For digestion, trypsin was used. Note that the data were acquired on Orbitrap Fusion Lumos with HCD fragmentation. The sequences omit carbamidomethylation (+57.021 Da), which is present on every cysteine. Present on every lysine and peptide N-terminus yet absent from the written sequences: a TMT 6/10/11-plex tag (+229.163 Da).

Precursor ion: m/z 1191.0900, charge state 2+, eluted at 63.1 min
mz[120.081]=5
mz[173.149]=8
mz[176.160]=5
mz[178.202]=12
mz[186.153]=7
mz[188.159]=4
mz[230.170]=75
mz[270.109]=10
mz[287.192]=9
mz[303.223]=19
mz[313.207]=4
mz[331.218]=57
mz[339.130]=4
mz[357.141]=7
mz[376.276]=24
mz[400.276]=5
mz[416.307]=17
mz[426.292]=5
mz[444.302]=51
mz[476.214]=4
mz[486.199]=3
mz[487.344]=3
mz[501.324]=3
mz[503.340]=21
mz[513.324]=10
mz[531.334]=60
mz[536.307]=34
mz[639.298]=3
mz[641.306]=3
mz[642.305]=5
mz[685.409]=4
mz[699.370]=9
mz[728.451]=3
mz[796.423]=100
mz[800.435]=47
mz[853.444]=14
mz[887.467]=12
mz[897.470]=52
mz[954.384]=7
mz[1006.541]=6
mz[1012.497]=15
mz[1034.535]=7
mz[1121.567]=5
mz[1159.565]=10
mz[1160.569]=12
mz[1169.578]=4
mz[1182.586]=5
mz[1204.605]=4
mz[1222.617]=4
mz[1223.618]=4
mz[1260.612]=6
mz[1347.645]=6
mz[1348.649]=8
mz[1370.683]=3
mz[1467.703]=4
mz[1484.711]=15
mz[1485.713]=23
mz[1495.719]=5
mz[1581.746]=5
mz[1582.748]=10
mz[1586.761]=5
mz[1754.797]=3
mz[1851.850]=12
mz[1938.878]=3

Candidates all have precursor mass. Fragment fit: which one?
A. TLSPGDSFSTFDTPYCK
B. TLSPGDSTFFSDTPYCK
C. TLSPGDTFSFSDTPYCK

A, namely TLSPGDSFSTFDTPYCK.

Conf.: confident, 99%
Annotation: 376.276 [y1]; 536.307 [y2]; 699.370 [y3]; 796.423 [y4]; 897.470 [y5]; 1012.497 [y6]; 1159.565 [y7]; 1260.612 [y8]; 1347.645 [y9]; 1581.746 [y11]; 331.218 [b1]; 444.302 [b2]; 531.334 [b3]; 685.409 [b5]; 800.435 [b6]; 887.467 [b7]; 1034.535 [b8]; 1121.567 [b9]; 1222.617 [b10]; 1484.711 [b12]; 426.292 [b2-H2O]; 513.324 [b3-H2O]; 1204.605 [b10-H2O]; 303.223 [a1]; 416.307 [a2]; 503.340 [a3]; 1006.541 [a8]; 1182.586 [precursor-NH3^2+]; 270.109 [int(PGD)]; 357.141 [int(SPGD)]; 120.081 [Imm-F]; 230.170 [tag ion]; 1160.569 [y7 M+1]; 1223.618 [b10 M+1]; 1348.649 [y9 M+1]; 1485.713 [b12 M+1]; 1582.748 [y11 M+1]